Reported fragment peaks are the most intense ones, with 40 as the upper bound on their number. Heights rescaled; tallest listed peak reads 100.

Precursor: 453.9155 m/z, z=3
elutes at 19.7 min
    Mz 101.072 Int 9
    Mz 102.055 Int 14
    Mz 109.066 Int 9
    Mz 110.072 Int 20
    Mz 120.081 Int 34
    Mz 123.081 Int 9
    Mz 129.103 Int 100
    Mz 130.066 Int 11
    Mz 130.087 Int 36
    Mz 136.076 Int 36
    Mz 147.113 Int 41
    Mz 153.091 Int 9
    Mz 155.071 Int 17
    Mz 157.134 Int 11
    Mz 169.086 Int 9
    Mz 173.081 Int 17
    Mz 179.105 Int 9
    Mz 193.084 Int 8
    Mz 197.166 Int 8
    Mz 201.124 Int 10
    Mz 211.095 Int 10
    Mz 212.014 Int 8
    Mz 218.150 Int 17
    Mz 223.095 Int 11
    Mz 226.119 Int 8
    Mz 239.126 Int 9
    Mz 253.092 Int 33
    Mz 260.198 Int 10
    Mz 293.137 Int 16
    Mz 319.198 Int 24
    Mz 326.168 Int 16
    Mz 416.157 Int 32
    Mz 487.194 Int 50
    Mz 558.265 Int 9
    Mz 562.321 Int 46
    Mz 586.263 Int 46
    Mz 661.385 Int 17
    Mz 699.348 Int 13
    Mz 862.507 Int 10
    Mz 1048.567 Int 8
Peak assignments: {"147.113": "y1 +K", "218.150": "y2 +A", "319.198": "y3 +T", "562.321": "y6 +GSV", "661.385": "y7 +V", "253.092": "b2 +DH", "416.157": "b3 +Y", "487.194": "b4 +A", "586.263": "b5 +V", "699.348": "b6 +L", "129.103": "y1-H2O", "130.087": "y1-NH3", "201.124": "y2-NH3", "558.265": "a5", "110.072": "imm H", "136.076": "imm Y"}
Candidate: DHYAVLVGSVTAK, 0.99
Calculated mass: 1358.7194 Da
Error: +3.9 ppm
Intensity explained: 65%
Cleavages seen: 9 of 12
Protein: Penicillin-binding protein 1A (mrcA, A0A0K2GID9)

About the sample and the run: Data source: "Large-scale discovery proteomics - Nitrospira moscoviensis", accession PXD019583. The sample was taken from Nitrospira moscoviensis. Conditions of this sample: strain: M-1; genome: NZ_CP011801.1; material: cells; medium: NOB mineral salts medium with nitrite; setting: membrane bioreactor, steady state; extract: membrane protein fraction (DDM solubilised). The proteins had been digested by trypsin. The mass spectrometer was Q Exactive.